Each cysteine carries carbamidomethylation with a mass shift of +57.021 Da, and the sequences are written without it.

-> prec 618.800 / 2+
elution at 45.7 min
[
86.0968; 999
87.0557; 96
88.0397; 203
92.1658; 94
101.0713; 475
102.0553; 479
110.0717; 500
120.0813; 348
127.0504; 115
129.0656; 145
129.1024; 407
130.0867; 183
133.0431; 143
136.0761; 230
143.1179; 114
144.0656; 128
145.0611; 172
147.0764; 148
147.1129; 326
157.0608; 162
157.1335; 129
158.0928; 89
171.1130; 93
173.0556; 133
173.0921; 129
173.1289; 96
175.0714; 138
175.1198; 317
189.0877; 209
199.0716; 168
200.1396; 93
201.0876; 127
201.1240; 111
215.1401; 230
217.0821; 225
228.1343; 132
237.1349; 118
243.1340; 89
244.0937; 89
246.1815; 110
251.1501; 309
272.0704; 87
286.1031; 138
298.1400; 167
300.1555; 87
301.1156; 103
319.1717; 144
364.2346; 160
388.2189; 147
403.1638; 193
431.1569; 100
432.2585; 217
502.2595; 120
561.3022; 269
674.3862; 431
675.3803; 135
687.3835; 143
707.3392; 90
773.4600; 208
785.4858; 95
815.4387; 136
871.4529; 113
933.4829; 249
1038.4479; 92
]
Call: SSECVLELGSR
Confidence: 99%
Theoretical neutral mass: 1235.5816 Da
Share of listed intensity explained: 34%
Bond coverage: 8 of 10
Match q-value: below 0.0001
Protein: Plexin-B1 (Plxnb1, Q8CJH3)
Protein's organism: Mus musculus
Precursor neutral mass: 1235.585 Da
Order not shown by the fragments: G9-S10
Explained peaks: 175.1198 is y1; 319.1717 is y3; 432.2585 is y4; 561.3022 is y5; 674.3862 is y6; 773.4600 is y7; 933.4829 is y8; 175.0714 is b2; 158.0928 is y1-NH3; 157.0608 is b2-H2O; 286.1031 is b3-H2O; 147.0764 is a2; 300.1555 is int ELG; 86.0968 is L/I immonium; 102.0553 is E immonium; 133.0431 is C(cam) immonium

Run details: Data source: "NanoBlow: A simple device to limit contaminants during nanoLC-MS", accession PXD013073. Species of origin: Mus musculus. Sample conditions: material: brain tryptic digest; dose: 100 ng peptide injected. Digestion was done with trypsin. Precursors were fragmented using HCD; instrument: Q Exactive.